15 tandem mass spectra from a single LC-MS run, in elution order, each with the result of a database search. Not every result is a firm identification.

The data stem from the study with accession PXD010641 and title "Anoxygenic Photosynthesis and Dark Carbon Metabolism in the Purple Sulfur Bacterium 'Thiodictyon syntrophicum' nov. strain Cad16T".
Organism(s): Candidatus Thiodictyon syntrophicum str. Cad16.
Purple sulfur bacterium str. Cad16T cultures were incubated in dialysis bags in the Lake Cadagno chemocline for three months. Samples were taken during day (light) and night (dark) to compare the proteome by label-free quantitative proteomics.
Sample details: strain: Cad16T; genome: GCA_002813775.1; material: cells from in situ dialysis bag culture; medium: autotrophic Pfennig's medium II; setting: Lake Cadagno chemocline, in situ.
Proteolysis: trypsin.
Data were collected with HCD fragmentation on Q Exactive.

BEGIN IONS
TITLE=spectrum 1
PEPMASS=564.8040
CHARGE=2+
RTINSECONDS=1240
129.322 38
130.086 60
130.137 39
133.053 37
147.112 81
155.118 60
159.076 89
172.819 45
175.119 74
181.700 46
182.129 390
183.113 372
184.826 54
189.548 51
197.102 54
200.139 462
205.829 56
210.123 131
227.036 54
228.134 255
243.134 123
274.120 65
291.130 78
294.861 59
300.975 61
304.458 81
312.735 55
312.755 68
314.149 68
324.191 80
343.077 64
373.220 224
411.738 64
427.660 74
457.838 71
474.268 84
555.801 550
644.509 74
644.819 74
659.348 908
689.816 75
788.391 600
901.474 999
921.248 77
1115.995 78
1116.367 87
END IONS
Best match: QVLEGQTPTR (0.99)
Mass error: -0.0 ppm
Backbone bonds with an ion: 6 of 9
From protein: Glycolate oxidase iron-sulfur subunit (THSYN_01725, A0A2K8U2Q2)
Position in protein: 57-66
Observed mass: 1127.593 Da
Matched peaks: y8 at 901.474, y6 at 659.348, y7 at 788.391, precursor-H2O++ at 555.801, a2 at 200.139, b2 at 228.134, y3 at 373.220, b2-H2O at 210.123, internal LE at 243.134, y4 at 474.268, b3-NH3 at 324.191, y1 at 175.119

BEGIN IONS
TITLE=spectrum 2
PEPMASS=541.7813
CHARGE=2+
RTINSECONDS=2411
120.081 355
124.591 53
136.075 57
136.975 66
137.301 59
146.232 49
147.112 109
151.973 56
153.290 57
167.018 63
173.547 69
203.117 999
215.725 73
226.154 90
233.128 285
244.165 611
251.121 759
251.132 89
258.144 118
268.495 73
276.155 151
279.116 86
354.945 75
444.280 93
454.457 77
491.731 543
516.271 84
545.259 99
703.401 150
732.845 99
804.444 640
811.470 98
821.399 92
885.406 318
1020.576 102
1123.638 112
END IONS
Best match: FMTGTTSLPK (0.99)
Mass error: +0.2 ppm
Backbone bonds with an ion: 5 of 9
From protein: Uncharacterized protein (THSYN_25800, A0A2K8UEK3)
Position in protein: 68-77
Observed mass: 1081.548 Da
Matched peaks: a2 at 251.121, y8 at 804.444, y2 at 244.165, immonium F at 120.081, y7 at 703.401, y1 at 147.112, y4 at 444.280, y2-H2O at 226.154, b2 at 279.116

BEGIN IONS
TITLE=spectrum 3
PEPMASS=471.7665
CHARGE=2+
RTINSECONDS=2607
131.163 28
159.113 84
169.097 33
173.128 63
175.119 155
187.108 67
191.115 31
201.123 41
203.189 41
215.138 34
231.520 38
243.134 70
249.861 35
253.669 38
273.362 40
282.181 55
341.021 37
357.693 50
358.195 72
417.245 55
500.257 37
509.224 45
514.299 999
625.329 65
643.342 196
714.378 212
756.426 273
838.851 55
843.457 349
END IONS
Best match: VSLEPLER (0.99)
Mass error: +0.3 ppm
Backbone bonds with an ion: 6 of 7
From protein: DNA-directed RNA polymerase subunit alpha (rpoA, A0A2K8UDK4)
Position in protein: 28-35
Observed mass: 941.518 Da
Matched peaks: y4 at 514.299, y7 at 843.457, y6 at 756.426, y5 at 643.342, y1 at 175.119, a2 at 159.113, internal LE at 243.134, b2 at 187.108, y5-H2O at 625.329, internal SL-CO at 173.128, y3 at 417.245, b3-H2O at 282.181, internal SL at 201.123, internal LE-CO at 215.138, b2-H2O at 169.097

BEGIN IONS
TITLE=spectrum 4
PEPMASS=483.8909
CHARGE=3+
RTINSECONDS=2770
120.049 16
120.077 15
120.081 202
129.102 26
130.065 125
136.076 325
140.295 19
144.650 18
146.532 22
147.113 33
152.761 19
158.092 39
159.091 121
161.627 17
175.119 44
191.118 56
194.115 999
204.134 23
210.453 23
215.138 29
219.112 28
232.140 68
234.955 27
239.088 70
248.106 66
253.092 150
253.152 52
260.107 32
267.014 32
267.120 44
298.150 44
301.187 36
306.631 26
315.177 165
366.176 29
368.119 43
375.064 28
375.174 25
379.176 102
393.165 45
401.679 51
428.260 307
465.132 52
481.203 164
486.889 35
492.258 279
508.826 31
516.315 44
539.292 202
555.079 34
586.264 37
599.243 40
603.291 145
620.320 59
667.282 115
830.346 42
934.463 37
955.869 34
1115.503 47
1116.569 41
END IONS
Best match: IDHDWYQLM[Oxidation]GR (0.99)
Mass error: +0.1 ppm
Backbone bonds with an ion: 8 of 10
From protein: Stringent starvation protein A (THSYN_11665, A0A2K8U7L5)
Position in protein: 96-106
Observed mass: 1448.651 Da
Matched peaks: immonium Y at 136.076, y4-CH4SO at 428.260, y4 at 492.258, y3-CH4SO at 315.177, b4 at 481.203, y5-NH3 at 603.291, immonium W at 159.091, b5 at 667.282, y3 at 379.176, y2 at 232.140, y5 at 620.320, y1 at 175.119, internal DHD at 368.119, b6 at 830.346, y1-NH3 at 158.092, b3 at 366.176

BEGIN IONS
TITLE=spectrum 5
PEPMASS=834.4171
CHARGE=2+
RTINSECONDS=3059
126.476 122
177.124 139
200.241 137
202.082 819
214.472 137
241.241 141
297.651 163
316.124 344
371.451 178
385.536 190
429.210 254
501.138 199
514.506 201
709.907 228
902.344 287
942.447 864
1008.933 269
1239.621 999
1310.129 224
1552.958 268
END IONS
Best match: SNNLPSLPDENSPGVK (0.90)
Mass error: +2.0 ppm
Backbone bonds with an ion: 4 of 15
From protein: MBL fold metallo-hydrolase (THSYN_12105, A0A2K8UHY6)
Position in protein: 257-272
Observed mass: 1666.820 Da
Matched peaks: y12 at 1239.621, y9 at 942.447, b2 at 202.082, b3 at 316.124, b4 at 429.210

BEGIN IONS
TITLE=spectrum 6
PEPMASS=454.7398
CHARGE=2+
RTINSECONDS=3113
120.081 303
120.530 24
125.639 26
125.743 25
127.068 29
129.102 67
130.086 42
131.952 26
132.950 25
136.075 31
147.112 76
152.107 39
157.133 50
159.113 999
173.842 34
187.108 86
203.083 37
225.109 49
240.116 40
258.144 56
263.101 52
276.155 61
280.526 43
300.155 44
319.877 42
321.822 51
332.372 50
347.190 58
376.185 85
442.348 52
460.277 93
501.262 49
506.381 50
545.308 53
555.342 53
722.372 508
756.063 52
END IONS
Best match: SVFDLAEK (0.99)
Mass error: -0.1 ppm
Backbone bonds with an ion: 5 of 7
From protein: AAA domain-containing protein (THSYN_30940, A0A2K8UID7)
Position in protein: 284-291
Observed mass: 907.465 Da
Matched peaks: a2 at 159.113, y6 at 722.372, immonium F at 120.081, y4 at 460.277, b2 at 187.108, internal FDL at 376.185, y1 at 147.112, y1-H2O at 129.102, y2 at 276.155, y3 at 347.190, y2-H2O at 258.144, internal FD at 263.101, internal DLA at 300.155, y1-NH3 at 130.086

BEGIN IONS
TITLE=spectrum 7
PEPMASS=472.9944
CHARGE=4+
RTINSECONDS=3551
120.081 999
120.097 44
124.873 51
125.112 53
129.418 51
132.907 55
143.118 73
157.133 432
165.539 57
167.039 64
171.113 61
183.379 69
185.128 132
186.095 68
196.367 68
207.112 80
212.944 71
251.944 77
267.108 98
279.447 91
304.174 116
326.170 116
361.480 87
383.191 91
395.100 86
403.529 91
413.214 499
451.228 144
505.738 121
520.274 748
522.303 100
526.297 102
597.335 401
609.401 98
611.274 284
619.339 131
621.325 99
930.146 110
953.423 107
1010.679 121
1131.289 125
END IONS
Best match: QLDRDPFSSFVAIHEK (0.60)
Observed mass: 1887.948 Da
Matched peaks: immonium F at 120.081, y3 at 413.214, y5 at 597.335, b5-NH3 at 611.274, internal AIHE at 451.228, y4 at 526.297, y3++ at 207.112

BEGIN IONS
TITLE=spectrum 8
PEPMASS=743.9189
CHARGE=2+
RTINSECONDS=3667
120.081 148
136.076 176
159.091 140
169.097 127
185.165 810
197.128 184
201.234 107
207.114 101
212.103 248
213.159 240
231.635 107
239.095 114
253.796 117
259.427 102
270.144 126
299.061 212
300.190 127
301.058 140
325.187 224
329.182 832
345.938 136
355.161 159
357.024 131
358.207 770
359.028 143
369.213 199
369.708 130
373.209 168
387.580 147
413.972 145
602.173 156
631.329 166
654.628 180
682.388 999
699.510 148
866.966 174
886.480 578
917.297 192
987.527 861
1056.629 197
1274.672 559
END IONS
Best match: LVSSITGFPVQPNK (0.90)
Mass error: +2.8 ppm
Backbone bonds with an ion: 6 of 13
From protein: 2-isopropylmalate synthase (leuA, A0A2K8U4M5)
Position in protein: 274-287
Observed mass: 1485.823 Da
Matched peaks: y6 at 682.388, y9 at 987.527, a2 at 185.165, y3 at 358.207, y8 at 886.480, y12 at 1274.672, internal PN at 212.103, b2 at 213.159, internal PVQ at 325.187, b4-H2O at 369.213, internal PV at 197.128, immonium F at 120.081, b3 at 300.190

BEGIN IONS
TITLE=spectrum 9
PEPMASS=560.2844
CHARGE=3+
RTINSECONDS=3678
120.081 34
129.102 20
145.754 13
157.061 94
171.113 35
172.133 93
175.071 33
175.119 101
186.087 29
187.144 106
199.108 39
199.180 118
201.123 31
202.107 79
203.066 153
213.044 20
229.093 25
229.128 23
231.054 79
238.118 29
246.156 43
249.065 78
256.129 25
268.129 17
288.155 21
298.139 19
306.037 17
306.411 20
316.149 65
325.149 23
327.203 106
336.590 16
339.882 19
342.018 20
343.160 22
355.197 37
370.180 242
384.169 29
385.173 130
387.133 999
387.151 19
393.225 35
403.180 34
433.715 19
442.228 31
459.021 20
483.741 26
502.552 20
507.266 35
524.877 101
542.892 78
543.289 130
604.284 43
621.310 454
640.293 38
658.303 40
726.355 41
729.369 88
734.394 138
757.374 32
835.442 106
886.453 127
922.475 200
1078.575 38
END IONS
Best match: SDLSPTGVSTINNFAR (0.99)
Mass error: -0.5 ppm
Backbone bonds with an ion: 12 of 15
From protein: OmpA-like domain-containing protein (THSYN_05430, A0A2K8U4C5)
Position in protein: 240-255
Observed mass: 1677.831 Da
Matched peaks: y5 at 621.310, y8 at 922.475, b2 at 203.066, y6 at 734.394, b4-H2O at 385.173, y7 at 835.442, y1 at 175.119, b3 at 316.149, y5-NH3 at 604.284, y2 at 246.156, b7 at 658.303, b7-H2O at 640.293, internal PTGV at 355.197, y3 at 393.225, y4 at 507.266, b4 at 403.180, immonium F at 120.081, a2 at 175.071, b8 at 757.374, internal PTGVS at 442.228, internal PTG-H2O at 238.118, internal PTG at 256.129, y2-NH3 at 229.128, internal SPTG at 343.160, a3 at 288.155, b3-H2O at 298.139

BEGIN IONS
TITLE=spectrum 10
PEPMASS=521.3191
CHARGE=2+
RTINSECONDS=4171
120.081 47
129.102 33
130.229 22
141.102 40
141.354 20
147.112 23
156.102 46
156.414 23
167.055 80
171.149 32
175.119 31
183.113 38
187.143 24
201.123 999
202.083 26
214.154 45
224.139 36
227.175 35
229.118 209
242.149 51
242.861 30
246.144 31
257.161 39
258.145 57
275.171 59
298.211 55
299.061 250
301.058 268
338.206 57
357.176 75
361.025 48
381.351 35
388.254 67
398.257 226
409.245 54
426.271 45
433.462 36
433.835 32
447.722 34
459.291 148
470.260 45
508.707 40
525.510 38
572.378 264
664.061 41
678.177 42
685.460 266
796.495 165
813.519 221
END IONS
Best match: DIQLLALQK (0.99)
Mass error: +0.6 ppm
Backbone bonds with an ion: 7 of 8
From protein: ABC transporter substrate-binding protein (THSYN_30885, A0A2K8UIC6)
Position in protein: 435-443
Observed mass: 1040.624 Da
Matched peaks: a2 at 201.123, y6 at 685.460, y5 at 572.378, y7 at 813.519, b2 at 229.118, y7-NH3 at 796.495, y4 at 459.291, b3 at 357.176, y3 at 388.254, y2 at 275.171, y2-NH3 at 258.145, internal LLA at 298.211, internal IQ at 242.149, internal IQ-CO at 214.154, internal QLLA at 426.271, b4 at 470.260, y2-H2O at 257.161, internal LL at 227.175, y1-H2O at 129.102, y1 at 147.112

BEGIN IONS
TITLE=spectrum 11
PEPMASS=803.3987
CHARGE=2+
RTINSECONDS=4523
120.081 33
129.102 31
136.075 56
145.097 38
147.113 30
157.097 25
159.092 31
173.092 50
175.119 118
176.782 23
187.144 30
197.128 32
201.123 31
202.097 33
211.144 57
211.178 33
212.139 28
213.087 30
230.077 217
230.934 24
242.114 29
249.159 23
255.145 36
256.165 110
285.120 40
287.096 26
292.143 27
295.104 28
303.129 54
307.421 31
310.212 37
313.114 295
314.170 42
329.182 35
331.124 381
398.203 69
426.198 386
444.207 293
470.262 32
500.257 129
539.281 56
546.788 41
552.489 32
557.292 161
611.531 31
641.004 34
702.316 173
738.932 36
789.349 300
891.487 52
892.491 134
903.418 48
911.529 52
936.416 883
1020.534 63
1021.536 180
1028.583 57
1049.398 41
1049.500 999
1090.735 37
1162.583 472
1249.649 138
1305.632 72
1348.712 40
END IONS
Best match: DNTLIIFSSDNGGPR (0.99)
Mass error: +2.1 ppm
Backbone bonds with an ion: 9 of 14
From protein: Sulfatase (THSYN_06995, A0A2K8U573)
Position in protein: 272-286
Observed mass: 1604.783 Da
Matched peaks: y10 at 1049.500, y9 at 936.416, y11 at 1162.583, b4-H2O at 426.198, b3 at 331.124, y8 at 789.349, b3-H2O at 313.114, b4 at 444.207, b2 at 230.077, y7 at 702.316, b5 at 557.292, y5 at 500.257, y1 at 175.119, b5-H2O at 539.281, a3 at 303.129, y2-NH3 at 255.145, internal NTL at 329.182, immonium F at 120.081, internal DNG at 287.096
Probable co-eluting peptide: GVVVDIESTVTSIQR, charge 2, m/z 801.94; its peaks: b2 at 157.097, b3 at 256.165, b5 at 470.262, y8 at 891.487, y9 at 1020.534

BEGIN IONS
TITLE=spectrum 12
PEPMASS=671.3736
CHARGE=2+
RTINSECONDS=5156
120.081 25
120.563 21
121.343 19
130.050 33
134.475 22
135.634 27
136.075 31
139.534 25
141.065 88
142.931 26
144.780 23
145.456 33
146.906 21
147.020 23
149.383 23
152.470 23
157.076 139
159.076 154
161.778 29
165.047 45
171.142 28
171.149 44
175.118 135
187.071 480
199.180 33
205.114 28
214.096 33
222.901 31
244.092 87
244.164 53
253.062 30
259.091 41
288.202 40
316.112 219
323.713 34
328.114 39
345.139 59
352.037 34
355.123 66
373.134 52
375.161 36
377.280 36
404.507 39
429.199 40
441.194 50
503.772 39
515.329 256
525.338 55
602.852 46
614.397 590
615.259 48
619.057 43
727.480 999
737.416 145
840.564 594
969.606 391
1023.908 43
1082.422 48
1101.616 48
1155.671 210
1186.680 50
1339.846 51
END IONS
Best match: GEGEEIIVNLLR (0.99)
Mass error: +2.0 ppm
Backbone bonds with an ion: 9 of 11
From protein: Magnesium-protoporphyrin IX monomethyl ester anaerobic oxidative cyclase (THSYN_31385, A0A2K8UIS9)
Position in protein: 123-134
Observed mass: 1340.733 Da
Matched peaks: y6 at 727.480, y7 at 840.564, y5 at 614.397, b2 at 187.071, y8 at 969.606, y4 at 515.329, internal EGE at 316.112, y10 at 1155.671, a2 at 159.076, y1 at 175.118, b3 at 244.092, b4-H2O at 355.123, a4 at 345.139, b4 at 373.134, b6 at 615.259, internal EE at 259.091, y2 at 288.202, internal GEEI at 429.199

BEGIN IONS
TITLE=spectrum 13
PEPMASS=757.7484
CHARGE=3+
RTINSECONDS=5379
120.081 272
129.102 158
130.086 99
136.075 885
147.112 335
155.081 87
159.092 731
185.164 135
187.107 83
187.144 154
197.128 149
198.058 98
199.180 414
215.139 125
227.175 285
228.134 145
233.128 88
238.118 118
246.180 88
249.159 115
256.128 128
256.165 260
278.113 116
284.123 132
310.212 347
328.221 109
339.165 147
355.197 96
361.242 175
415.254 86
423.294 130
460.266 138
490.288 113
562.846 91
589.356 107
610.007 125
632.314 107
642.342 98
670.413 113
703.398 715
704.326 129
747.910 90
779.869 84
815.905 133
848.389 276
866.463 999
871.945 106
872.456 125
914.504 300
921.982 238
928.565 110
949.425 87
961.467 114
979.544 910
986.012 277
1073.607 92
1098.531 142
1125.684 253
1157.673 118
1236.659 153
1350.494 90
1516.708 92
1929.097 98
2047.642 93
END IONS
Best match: ILTITQSTYDGVLYNVETIK (0.90)
Mass error: +8.3 ppm
Backbone bonds with an ion: 10 of 19
From protein: Lysine decarboxylase (THSYN_12785, A0A2K8U835)
Position in protein: 322-341
Observed mass: 2270.223 Da
Matched peaks: y7 at 866.463, y8 at 979.544, immonium Y at 136.075, y6 at 703.398, a2 at 199.180, b3-H2O at 310.212, y1 at 147.112, b2 at 227.175, y3 at 361.242, y1-H2O at 129.102, internal LT-CO at 187.144, internal LT-H2O at 197.128, b4-H2O at 423.294, internal LT at 215.139, internal YN at 278.113, b6 at 670.413, y4 at 490.288, b3 at 328.221, y5 at 589.356, y1-NH3 at 130.086
Probable co-eluting peptide: DSVGAVILGPYTHLSEGDWVR, charge 3, m/z 757.72; its peaks: y3 at 460.266, y5 at 632.314, b7 at 642.342, y7 at 848.389, y8 at 961.467, y9 at 1098.531, y13 at 1516.708

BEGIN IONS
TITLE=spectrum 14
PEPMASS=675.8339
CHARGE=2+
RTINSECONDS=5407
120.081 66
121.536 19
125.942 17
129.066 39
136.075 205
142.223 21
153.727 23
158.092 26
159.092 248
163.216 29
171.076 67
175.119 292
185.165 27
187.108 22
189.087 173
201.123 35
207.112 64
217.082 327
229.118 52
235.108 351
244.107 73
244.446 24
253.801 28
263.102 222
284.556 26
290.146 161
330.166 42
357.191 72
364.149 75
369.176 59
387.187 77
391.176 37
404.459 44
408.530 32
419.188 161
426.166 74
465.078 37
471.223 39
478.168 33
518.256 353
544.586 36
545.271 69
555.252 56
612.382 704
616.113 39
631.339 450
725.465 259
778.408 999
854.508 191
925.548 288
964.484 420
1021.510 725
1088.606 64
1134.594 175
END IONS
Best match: TDLGWFLVEDR (0.90)
Mass error: -6.2 ppm
Backbone bonds with an ion: 9 of 10
From protein: Metalloprotease TldD (THSYN_02765, A0A2K8U4L0)
Position in protein: 210-220
Observed mass: 1349.653 Da
Matched peaks: y6 at 778.408, y8 at 1021.510, y5 at 631.339, y7 at 964.484, y4 at 518.256, b2 at 217.082, y1 at 175.119, immonium W at 159.092, y9 at 1134.594, a2 at 189.087, y2 at 290.146, y3 at 419.188, b4 at 387.187, internal GW at 244.107, internal LGW at 357.191, immonium F at 120.081, b4-H2O at 369.176, b5-H2O at 555.252, internal DL at 229.118, b3 at 330.166, internal GWF at 391.176, internal DL-CO at 201.123, y1-NH3 at 158.092

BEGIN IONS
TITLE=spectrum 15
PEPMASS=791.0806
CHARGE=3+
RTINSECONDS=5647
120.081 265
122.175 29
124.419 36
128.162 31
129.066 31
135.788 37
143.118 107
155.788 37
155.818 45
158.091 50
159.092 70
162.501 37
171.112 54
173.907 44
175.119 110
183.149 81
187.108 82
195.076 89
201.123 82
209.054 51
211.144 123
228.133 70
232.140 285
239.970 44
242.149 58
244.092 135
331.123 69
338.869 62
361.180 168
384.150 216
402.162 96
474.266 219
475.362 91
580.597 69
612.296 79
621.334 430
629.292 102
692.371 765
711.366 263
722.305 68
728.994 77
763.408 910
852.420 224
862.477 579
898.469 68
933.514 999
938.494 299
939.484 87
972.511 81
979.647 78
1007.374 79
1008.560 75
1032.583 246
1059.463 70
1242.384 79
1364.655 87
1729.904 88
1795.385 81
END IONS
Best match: AGDSAPLVLNASNEVAVAAFLEGR (0.99)
Mass error: +0.9 ppm
Backbone bonds with an ion: 17 of 23
From protein: 1-deoxy-D-xylulose 5-phosphate reductoisomerase (dxr, A0A2K8UCL0)
Position in protein: 322-345
Observed mass: 2370.220 Da
Matched peaks: y9 at 933.514, y7 at 763.408, y6 at 692.371, y8 at 862.477, y5 at 621.334, b10 at 938.494, y2 at 232.140, immonium F at 120.081, b8 at 711.366, y10 at 1032.583, y4 at 474.266, b5-H2O at 384.150, y3 at 361.180, b3 at 244.092, internal PL at 211.144, y1 at 175.119, internal VA-CO at 143.118, b5 at 402.162, internal PL-CO at 183.149, b7 at 612.296, internal LN at 228.133, b4 at 331.123, internal AVA at 242.149, internal VA at 171.112, y1-NH3 at 158.091, b2 at 129.066